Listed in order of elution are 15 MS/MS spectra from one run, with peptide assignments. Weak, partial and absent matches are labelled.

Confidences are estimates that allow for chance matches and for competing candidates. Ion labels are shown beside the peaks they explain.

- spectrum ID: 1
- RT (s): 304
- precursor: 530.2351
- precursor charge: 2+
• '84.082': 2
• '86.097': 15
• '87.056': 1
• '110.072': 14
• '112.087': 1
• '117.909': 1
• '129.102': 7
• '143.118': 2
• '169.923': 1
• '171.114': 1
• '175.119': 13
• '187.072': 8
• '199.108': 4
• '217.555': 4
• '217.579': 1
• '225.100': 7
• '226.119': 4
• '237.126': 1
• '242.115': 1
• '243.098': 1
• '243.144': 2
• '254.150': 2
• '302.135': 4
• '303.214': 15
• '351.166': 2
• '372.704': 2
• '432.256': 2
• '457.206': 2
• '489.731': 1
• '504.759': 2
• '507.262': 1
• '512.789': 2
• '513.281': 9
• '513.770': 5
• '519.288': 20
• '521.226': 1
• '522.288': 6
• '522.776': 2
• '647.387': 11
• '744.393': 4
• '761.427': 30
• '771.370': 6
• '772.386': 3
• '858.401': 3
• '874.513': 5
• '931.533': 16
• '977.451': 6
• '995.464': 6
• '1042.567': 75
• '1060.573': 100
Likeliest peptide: none found
Some peaks fit a peptide that may have been co-isolated: EGINKSEKR (2+), giving 175.119 (y1); 187.072 (b2); 303.214 (y2); 432.256 (y3); 519.288 (y4); 647.387 (y5); 761.427 (y6); 874.513 (y7); 931.533 (y8)

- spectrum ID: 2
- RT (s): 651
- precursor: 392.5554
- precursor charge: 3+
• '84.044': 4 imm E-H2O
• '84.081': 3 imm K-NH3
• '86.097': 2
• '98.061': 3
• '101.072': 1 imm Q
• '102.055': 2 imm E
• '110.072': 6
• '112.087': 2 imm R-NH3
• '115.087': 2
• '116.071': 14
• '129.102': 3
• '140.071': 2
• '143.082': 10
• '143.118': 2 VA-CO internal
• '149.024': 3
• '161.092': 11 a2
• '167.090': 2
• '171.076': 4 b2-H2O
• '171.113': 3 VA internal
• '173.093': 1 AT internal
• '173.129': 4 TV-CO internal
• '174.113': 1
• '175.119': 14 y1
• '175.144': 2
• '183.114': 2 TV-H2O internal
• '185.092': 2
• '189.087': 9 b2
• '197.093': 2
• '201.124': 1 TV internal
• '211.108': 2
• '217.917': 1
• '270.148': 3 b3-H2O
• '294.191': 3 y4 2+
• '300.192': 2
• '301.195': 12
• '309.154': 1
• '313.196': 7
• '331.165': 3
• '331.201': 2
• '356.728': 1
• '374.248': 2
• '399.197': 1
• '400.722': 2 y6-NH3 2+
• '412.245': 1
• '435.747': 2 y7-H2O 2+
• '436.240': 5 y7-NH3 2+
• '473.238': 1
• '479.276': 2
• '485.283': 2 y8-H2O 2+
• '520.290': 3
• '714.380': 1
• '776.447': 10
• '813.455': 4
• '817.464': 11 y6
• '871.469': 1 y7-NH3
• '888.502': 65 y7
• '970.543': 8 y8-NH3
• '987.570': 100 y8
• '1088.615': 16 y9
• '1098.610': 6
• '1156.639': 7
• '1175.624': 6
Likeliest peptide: STVATERQKR
Estimated probability: 95%
Mass error: +2.2 ppm
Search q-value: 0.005
Protein match: Pinin (PNN, Q9H307)
Order taken from the database: T5-E6, R7-K9

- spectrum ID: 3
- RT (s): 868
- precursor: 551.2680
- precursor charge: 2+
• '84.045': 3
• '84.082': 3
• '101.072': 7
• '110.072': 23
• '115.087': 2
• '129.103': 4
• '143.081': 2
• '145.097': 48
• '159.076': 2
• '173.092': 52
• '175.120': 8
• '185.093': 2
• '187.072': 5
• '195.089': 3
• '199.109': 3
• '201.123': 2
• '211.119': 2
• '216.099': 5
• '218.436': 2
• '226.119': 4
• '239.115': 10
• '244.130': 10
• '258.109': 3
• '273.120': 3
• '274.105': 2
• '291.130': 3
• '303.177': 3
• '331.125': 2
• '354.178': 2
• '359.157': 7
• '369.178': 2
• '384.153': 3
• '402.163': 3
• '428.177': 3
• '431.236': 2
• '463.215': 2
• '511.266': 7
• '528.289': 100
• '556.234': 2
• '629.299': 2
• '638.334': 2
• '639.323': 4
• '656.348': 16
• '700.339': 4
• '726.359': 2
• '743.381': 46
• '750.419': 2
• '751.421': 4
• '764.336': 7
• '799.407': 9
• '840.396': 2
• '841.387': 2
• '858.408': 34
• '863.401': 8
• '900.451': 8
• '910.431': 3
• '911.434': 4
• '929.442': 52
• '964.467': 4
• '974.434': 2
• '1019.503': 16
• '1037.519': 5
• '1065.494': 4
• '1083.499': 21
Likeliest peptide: no peptide assigned

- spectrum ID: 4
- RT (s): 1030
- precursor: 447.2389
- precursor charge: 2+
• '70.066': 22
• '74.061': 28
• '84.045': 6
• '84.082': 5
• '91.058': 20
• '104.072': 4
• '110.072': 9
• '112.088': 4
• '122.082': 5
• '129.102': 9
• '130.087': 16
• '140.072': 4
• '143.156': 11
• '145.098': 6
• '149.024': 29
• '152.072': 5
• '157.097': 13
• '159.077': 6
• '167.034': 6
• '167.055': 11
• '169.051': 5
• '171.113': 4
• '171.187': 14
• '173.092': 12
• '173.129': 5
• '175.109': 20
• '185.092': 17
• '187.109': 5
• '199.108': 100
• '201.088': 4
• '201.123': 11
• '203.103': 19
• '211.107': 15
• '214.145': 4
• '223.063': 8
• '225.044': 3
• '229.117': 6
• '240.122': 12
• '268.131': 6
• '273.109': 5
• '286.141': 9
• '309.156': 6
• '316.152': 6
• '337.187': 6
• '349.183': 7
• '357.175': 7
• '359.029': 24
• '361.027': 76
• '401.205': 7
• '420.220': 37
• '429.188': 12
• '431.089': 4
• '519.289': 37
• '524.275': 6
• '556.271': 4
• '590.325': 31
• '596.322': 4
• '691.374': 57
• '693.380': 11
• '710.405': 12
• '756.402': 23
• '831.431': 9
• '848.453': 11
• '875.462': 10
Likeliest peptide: unknown

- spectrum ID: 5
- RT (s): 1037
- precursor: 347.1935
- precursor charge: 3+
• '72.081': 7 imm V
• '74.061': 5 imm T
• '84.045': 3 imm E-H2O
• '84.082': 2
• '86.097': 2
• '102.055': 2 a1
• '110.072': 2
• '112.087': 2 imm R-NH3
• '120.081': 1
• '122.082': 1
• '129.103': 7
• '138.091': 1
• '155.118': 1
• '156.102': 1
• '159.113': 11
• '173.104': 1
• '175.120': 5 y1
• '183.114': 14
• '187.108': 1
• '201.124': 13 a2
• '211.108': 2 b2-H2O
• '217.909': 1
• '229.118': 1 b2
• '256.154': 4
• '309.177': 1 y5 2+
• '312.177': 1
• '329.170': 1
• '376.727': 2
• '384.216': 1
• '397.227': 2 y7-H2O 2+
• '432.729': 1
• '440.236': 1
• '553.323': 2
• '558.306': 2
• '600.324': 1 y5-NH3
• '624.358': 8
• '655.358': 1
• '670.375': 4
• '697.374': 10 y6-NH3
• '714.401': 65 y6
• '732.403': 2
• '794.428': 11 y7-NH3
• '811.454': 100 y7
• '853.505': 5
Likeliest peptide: EVPPTRGQR
Estimated probability: 85%
Mass error: +1.6 ppm
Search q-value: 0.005
Protein match: E3 ubiquitin-protein ligase RLIM (RLIM, Q9NVW2)
Order taken from the database: E1-V2, T5-Q8
Apparently also in the isolation window: SVTKALQHR (3+), giving 187.108 (b2); 312.177 (y2); 440.236 (y3); 553.323 (y4); 624.358 (y5); 853.505 (y7)

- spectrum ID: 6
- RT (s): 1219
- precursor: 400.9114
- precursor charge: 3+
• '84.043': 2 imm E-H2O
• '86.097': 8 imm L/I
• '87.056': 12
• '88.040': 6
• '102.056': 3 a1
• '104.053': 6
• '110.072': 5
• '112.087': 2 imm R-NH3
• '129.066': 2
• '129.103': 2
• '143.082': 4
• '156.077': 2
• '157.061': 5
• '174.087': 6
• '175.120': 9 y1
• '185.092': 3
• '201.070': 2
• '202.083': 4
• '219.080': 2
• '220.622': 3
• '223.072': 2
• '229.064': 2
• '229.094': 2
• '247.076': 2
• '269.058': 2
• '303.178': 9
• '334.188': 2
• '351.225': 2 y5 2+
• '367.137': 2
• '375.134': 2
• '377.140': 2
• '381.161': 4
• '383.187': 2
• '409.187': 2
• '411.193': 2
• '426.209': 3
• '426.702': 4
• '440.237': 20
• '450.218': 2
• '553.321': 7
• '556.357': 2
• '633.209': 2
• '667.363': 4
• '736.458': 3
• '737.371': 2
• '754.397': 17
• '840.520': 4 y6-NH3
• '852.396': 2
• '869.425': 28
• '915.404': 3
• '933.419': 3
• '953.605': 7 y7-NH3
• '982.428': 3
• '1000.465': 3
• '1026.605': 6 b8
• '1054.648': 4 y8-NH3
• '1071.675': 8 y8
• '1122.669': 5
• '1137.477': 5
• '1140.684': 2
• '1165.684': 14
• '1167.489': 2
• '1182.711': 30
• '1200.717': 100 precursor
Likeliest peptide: ETLRLERKR
Estimated probability: 35%
Apparently also in the isolation window: NSMDSNIHQR (3+), giving 202.083 (b2); 303.178 (y2); 440.237 (y3); 553.321 (y4); 667.363 (y5); 754.397 (y6); 869.425 (y7); 1000.465 (y8)

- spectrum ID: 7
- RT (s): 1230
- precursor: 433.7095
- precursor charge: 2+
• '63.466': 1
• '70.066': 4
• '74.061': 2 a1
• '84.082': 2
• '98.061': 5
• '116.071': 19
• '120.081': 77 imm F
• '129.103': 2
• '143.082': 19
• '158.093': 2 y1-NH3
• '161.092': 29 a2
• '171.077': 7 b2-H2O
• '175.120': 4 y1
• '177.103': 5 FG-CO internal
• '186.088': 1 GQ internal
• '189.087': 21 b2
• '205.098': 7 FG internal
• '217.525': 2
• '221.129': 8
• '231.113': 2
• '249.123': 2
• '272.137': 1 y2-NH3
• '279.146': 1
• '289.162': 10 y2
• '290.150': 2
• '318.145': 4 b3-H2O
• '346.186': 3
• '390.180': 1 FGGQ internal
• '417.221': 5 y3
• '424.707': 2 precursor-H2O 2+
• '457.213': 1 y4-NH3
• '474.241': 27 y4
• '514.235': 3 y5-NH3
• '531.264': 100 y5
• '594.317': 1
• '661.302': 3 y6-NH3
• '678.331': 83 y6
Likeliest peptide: TSFGGQNR
Estimated probability: 98%
Mass error: +0.3 ppm
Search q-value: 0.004
Protein match: Protein Smaug homolog 1 (SAMD4A, Q9UPU9)
Order taken from the database: T1-S2

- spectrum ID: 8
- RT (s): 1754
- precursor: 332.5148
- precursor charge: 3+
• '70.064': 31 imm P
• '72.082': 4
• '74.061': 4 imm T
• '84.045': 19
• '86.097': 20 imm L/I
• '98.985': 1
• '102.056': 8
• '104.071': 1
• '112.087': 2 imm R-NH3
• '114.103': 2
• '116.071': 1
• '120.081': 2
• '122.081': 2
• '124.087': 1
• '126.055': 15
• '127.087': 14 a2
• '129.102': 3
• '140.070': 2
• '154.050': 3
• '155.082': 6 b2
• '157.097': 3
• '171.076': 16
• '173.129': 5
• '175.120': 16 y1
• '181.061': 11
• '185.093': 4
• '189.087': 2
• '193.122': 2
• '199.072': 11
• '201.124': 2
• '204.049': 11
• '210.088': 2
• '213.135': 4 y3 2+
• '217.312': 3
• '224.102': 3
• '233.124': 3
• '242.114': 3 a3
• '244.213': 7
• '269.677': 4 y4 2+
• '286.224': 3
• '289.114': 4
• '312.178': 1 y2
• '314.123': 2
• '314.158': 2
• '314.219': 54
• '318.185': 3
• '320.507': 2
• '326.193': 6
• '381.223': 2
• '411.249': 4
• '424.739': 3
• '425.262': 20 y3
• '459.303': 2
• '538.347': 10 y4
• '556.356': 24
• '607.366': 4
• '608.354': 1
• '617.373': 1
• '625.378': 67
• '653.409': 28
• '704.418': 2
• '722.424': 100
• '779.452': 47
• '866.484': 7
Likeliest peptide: GPDSTILHR
Estimated probability: 50%

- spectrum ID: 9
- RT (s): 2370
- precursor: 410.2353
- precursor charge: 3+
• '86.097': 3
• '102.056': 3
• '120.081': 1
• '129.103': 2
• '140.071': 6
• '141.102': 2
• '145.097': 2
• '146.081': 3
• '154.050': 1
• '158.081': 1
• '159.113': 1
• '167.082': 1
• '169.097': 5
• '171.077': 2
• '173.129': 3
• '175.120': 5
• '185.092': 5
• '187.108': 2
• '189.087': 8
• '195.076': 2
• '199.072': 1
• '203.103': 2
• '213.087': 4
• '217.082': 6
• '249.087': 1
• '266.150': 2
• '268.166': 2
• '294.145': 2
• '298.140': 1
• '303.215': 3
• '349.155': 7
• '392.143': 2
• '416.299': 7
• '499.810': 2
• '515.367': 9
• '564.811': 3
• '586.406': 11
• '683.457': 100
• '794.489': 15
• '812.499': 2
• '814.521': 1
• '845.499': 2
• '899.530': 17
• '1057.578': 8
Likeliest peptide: none found

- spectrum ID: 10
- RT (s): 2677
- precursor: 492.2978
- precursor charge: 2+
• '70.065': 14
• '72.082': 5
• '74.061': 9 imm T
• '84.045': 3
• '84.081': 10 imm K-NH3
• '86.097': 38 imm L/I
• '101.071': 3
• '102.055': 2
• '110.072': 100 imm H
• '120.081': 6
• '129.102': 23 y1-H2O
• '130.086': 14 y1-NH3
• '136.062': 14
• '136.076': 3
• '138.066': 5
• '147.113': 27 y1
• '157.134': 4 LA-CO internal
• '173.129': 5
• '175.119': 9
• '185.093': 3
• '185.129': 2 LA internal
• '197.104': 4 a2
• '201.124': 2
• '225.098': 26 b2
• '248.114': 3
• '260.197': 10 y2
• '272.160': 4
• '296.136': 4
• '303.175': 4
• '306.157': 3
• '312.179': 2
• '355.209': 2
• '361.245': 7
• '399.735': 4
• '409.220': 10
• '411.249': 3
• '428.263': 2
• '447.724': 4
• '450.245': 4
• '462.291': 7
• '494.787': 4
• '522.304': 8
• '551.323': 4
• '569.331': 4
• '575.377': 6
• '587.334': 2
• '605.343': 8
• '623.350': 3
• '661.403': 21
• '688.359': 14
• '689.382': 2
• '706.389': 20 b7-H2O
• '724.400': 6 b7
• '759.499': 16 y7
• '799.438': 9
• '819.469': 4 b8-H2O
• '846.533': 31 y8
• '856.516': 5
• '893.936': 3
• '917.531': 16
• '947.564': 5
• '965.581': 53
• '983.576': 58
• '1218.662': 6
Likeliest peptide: HSTLTLAIK
Estimated probability: 60%

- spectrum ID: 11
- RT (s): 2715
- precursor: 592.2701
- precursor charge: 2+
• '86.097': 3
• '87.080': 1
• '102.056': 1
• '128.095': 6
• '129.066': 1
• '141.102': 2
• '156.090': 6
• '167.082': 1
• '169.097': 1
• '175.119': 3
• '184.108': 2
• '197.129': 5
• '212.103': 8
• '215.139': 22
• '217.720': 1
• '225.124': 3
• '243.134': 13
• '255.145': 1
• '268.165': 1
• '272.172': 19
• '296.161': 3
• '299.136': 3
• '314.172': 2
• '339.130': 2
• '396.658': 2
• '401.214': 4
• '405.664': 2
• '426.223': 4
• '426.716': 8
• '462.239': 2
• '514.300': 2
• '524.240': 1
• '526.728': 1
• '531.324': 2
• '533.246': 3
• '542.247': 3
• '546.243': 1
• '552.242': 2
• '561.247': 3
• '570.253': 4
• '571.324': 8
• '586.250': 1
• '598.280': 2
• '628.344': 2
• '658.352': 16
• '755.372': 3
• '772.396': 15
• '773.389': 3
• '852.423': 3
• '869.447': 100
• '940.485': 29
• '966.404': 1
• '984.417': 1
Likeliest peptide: no reliable match

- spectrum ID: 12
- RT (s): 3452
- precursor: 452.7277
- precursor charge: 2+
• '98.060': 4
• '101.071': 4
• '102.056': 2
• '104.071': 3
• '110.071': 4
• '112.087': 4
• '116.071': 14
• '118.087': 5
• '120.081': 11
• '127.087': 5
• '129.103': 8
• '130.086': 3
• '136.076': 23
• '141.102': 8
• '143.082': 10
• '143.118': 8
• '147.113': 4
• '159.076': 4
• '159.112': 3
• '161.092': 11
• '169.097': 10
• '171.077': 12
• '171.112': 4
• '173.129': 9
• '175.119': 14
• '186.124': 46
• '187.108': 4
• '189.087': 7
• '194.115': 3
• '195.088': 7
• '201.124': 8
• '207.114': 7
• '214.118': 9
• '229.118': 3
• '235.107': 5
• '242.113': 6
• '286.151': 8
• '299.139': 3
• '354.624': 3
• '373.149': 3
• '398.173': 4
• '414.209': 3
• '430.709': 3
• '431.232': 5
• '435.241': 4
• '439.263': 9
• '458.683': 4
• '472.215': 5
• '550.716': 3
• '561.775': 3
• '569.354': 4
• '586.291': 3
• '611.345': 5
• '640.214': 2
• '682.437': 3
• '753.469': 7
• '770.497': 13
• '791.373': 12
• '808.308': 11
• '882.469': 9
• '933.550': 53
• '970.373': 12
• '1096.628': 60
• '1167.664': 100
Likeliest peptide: unknown

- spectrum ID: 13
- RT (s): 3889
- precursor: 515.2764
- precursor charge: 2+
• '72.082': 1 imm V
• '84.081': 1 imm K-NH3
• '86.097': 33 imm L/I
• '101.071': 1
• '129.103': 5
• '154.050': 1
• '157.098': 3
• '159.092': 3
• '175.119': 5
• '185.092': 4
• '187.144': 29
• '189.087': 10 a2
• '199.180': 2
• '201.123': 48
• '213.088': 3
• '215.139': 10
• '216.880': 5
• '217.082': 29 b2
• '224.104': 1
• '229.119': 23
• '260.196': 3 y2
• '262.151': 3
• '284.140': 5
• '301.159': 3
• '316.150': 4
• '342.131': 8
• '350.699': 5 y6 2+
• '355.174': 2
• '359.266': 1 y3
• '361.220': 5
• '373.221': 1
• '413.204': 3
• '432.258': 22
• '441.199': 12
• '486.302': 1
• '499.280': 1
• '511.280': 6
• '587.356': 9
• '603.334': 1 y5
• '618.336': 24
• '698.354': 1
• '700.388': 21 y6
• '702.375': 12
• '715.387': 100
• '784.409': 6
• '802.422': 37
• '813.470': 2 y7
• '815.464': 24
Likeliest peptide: SEIPDEVKL
Estimated probability: 75%
Apparently also in the isolation window: DLSPWAVSR (2+), giving 175.119 (y1); 229.119 (b2); 262.151 (y2); 316.150 (b3); 361.220 (y3); 413.204 (b4); 432.258 (y4); 618.336 (y5); 715.387 (y6); 802.422 (y7)

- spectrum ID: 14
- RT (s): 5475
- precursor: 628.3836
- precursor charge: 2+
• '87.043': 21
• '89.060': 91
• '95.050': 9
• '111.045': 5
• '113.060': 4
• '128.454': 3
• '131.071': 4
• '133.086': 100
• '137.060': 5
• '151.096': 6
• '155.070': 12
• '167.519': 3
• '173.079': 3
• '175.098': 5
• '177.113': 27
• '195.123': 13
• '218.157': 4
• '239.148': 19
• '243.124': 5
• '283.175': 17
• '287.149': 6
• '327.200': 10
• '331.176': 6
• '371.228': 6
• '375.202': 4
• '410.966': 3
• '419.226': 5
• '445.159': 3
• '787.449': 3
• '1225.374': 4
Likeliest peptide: unassigned

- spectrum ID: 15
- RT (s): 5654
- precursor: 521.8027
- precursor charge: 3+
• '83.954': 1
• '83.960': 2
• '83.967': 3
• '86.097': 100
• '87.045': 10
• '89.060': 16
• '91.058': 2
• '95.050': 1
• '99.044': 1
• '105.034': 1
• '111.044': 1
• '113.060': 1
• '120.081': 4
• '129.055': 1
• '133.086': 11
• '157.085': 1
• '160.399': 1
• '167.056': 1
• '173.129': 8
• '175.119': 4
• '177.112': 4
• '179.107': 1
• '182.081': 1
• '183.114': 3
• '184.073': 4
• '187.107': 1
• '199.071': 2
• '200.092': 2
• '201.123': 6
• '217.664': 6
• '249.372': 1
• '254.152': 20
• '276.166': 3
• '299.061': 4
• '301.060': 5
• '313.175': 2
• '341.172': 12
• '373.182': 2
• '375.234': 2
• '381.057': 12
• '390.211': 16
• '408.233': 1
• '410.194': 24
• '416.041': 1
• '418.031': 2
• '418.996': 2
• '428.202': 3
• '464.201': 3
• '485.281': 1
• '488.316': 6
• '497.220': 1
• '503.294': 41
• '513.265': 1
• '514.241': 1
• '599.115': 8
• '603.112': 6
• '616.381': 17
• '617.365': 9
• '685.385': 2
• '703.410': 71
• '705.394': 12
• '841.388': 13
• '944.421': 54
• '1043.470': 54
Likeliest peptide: unknown

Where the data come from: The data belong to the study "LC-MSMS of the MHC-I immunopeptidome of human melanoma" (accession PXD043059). This one is from Homo sapiens. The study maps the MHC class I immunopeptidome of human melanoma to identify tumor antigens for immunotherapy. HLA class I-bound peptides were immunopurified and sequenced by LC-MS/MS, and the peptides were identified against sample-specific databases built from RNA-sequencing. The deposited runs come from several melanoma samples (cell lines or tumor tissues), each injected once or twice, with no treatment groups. Experimental condition: extract: MHC class I immunoprecipitated peptides. These are peptides measured without any protease digest. The mass spectrometer was orbitrap.